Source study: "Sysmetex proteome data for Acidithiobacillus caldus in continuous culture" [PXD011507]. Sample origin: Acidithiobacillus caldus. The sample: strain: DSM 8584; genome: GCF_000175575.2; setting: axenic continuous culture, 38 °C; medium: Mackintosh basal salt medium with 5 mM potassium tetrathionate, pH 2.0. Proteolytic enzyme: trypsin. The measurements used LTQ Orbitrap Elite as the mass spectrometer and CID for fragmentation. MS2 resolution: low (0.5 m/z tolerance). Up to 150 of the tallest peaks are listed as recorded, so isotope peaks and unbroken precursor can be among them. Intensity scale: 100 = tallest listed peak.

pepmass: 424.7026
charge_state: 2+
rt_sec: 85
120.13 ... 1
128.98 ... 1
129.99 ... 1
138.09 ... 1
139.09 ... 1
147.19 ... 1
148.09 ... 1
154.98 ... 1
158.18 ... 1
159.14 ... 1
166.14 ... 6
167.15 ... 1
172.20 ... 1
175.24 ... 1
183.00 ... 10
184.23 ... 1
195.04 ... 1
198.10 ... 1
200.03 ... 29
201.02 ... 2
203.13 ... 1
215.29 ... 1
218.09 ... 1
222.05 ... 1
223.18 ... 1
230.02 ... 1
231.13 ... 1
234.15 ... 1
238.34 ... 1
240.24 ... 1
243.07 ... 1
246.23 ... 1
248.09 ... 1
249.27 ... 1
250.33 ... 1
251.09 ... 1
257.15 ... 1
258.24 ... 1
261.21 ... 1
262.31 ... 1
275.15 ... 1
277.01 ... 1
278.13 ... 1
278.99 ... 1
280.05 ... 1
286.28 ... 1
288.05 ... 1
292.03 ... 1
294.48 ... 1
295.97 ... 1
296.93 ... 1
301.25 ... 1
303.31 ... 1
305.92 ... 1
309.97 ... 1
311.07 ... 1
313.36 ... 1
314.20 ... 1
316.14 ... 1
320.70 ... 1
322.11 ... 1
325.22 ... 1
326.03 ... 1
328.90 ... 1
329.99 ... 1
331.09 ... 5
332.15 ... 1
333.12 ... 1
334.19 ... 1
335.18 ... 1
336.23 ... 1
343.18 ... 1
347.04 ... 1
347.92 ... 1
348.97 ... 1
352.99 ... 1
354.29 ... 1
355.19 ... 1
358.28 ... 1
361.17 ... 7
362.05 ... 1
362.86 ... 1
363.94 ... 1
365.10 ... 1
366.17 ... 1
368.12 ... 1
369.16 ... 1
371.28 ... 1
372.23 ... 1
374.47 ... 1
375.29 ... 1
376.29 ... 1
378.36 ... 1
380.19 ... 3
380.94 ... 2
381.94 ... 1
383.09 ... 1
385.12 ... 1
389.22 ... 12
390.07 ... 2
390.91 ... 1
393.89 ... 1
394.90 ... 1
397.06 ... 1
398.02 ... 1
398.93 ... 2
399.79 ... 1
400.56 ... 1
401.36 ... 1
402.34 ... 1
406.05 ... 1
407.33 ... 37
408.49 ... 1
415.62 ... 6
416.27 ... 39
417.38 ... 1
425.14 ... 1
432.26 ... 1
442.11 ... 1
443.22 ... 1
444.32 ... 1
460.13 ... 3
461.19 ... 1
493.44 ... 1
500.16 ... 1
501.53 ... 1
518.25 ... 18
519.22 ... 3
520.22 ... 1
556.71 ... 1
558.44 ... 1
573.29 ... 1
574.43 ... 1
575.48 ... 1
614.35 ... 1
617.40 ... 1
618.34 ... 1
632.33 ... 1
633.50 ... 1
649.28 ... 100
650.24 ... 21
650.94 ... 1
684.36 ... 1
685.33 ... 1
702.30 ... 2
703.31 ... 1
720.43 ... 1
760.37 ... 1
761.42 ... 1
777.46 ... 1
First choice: AQMENQK
Match confidence: 0.99
PTMs: none | Error: +5.7 ppm | Backbone bonds with an ion: 3 of 6 | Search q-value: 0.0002 | Neutral mass: 847.391 Da | Order not fixed by the main ion series: A1-Q2, N5-K7
Peaks accounted for: 649.28 = y5, 200.03 = b2, 650.24 = y5 isotope, 518.25 = y4, 389.22 = y3, 183.00 = b2-NH3, 415.62 = precursor-H2O++, 331.09 = b3, 519.22 = y4 isotope, 380.19 = y6-H2O++, 460.13 = b4, 390.07 = y3 isotope, 461.19 = b4 isotope